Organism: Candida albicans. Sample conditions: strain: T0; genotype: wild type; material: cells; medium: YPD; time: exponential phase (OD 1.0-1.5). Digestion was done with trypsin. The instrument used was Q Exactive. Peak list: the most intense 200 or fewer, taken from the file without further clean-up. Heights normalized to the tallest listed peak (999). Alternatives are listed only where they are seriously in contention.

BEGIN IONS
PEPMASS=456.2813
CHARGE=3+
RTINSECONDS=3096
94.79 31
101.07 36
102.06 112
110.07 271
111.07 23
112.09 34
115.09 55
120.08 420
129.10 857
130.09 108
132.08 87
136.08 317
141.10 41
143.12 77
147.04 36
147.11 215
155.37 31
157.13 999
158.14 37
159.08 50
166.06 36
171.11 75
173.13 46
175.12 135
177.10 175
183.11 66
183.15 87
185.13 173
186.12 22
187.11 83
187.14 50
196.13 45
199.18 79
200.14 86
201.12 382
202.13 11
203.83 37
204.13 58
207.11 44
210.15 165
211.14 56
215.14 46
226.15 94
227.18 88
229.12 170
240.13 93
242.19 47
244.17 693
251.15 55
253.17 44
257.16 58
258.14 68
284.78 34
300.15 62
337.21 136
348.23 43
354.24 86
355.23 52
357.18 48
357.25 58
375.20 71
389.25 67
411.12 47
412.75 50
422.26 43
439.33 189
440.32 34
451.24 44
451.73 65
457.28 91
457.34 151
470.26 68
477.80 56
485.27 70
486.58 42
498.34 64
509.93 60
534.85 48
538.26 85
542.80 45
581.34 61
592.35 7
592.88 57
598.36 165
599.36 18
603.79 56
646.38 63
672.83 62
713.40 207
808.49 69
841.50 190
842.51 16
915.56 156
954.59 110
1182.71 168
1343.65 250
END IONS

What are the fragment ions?
y1 +K 147.11, y2 +P 244.17, y3 +L 357.25, y6 +NEI 713.40, y7 +K 841.50, y8 +L 954.59, y8++ 477.80, y10 +DI 1182.71, b2 +AI 185.13, b3 +D 300.15, y1-H2O 129.10, y1-NH3 130.09, y2-H2O 226.15, y7-NH3++ 412.75, a2 157.13, internal NEIL 470.26, internal LKNE 485.27, imm(E) 102.06, a2 13C 158.14, y7 13C 842.51

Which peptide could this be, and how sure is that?
AIDILKNEILPK (99%)

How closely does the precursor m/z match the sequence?
-0.8 ppm, based on a calculated m/z of 456.2817.

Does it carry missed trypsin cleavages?
Yes; the enzyme missed 1, after K6.